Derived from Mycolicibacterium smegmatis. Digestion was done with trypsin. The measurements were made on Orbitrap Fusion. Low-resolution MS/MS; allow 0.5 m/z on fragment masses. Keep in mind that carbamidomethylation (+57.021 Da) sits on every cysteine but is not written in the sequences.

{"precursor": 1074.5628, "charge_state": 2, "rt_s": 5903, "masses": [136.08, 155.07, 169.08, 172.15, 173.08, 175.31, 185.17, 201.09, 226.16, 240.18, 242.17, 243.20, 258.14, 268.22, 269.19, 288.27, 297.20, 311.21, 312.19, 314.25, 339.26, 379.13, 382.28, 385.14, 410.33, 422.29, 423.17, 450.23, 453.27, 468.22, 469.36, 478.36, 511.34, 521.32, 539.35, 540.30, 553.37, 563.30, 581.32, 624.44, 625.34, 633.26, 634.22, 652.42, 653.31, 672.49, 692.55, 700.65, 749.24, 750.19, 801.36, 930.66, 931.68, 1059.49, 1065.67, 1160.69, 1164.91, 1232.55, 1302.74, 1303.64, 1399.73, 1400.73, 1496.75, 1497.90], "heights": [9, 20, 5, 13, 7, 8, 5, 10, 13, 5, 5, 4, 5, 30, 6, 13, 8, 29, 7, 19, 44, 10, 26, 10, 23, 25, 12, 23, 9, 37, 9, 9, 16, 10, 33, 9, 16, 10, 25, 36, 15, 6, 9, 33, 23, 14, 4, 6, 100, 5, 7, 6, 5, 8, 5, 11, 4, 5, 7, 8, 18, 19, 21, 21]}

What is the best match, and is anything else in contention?
APGLAELPPAATEEEALAELR
Chance of being right: 0.99
Close rivals: n/a

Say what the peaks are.
ion	m/z
y1	175.31
y2	288.27
y6	672.49
y7	801.36
y8	930.66
y9	1059.49
y10	1160.69
y12	1302.74
y13	1399.73
y13 2+	700.65
y14	1496.75
y14 2+	749.24
b2	169.08
b3	226.16
b4	339.26
b5	410.33
b6	539.35
b7	652.42
b6-H2O	521.32
a4	311.21
a5	382.28
a6	511.34
a7	624.44
parent-H2O 2+	1065.67
b6 13C	540.30
y13 13C	1400.73
y14 13C	1497.90

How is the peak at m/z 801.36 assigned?
The ion y7 gives the peak at m/z 801.36; it corresponds to the last 7 residues (EALAELR), charge 1+.

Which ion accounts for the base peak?
m/z 749.24 corresponds to y14 2+, i.e. the last 14 residues (PPAATEEEALAELR), charge 2+.